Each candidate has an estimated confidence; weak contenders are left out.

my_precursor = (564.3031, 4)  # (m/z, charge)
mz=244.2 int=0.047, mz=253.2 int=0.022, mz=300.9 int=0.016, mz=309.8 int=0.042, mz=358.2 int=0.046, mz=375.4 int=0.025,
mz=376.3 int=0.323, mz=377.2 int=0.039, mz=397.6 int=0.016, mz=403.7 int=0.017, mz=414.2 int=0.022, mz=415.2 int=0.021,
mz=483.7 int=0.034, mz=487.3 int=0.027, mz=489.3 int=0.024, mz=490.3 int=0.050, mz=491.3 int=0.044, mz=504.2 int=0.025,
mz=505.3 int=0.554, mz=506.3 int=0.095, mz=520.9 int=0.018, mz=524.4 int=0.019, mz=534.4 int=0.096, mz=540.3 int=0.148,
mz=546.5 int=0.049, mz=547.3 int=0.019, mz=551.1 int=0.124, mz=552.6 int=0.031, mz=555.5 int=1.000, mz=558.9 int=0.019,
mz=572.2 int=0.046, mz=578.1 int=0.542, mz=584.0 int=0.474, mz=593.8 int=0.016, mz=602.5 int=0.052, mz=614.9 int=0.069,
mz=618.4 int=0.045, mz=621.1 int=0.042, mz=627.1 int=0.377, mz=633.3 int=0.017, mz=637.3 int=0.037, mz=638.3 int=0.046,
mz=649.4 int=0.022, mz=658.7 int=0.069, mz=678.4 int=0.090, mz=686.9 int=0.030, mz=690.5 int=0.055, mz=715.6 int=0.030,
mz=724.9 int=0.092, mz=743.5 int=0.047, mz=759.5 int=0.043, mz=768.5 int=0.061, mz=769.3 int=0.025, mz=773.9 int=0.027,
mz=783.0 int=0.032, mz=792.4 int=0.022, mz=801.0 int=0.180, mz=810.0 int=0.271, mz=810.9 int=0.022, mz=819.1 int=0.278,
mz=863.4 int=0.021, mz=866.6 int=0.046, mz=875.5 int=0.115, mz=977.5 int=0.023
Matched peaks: {"y1": 376.3, "y1 isotope": 377.2, "b4": 414.2, "y2-H2O": 487.3, "y2": 505.3, "y2 isotope": 506.3, "y3": 618.4, "y11^2": 686.9, "b15^2": 724.9, "y12^2": 743.5, "b16^2": 768.5, "b17-H2O^2": 810.0, "b17^2": 819.1, "b18^2": 875.5}
Top candidate: GQDLGQAVLDAGHSVSTLEK(tmt)
Assignment confidence: firm
Mods: a TMT 6/10/11-plex tag on K20; Theoretical neutral mass: 2253.1804 Da; Precursor mass error: +1.3 ppm; Intensity explained: 31%; Protein match: Laminin subunit alpha-5 (LAMA5, O15230); Stretches of unproven order: G1-L4, G5-V8, D10-V15

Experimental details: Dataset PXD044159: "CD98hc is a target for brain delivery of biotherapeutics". Organism: Homo sapiens. Proteolysis was carried out with trypsin. Instrument = Orbitrap Fusion; fragmentation = CID. MS2 resolution: low (0.5 m/z tolerance).